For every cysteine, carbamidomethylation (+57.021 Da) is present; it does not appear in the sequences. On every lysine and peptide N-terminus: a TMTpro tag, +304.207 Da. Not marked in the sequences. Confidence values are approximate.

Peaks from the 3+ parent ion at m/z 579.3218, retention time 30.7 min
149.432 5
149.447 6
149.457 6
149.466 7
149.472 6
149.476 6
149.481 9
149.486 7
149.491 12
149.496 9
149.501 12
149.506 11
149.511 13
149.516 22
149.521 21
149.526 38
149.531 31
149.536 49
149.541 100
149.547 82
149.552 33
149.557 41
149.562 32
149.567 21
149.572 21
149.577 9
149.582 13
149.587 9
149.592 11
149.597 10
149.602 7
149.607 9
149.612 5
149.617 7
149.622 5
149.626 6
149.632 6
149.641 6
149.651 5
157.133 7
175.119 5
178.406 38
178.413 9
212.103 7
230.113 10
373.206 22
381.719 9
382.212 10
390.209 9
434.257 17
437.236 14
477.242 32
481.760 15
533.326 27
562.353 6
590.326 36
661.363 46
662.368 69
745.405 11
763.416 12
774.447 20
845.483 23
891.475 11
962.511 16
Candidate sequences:
- EVETQALALSTNR, confident
Elemental formula: C67[13C]7H127N19[15N]2O26
Calculated mass: 1734.9437 Da
Bond coverage: 11 of 12
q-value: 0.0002
Species: Homo sapiens
Neutral mass: 1734.944 Da
Residues the ladder does not order: T11-N12
Peak identities:
y1	175.119
internal-ALST	373.206
y3	390.209
b1	434.257
y4	477.242
b2	533.326
y5	590.326
y6	661.363
b3	662.368
b4-H2O	745.405
b4	763.416
y7	774.447
y8	845.483
b5	891.475
b6	962.511

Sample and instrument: The sample under study is from Homo sapiens. Protein cleavage by trypsin. MS2 spectra: HCD, acquired on Orbitrap Fusion Lumos.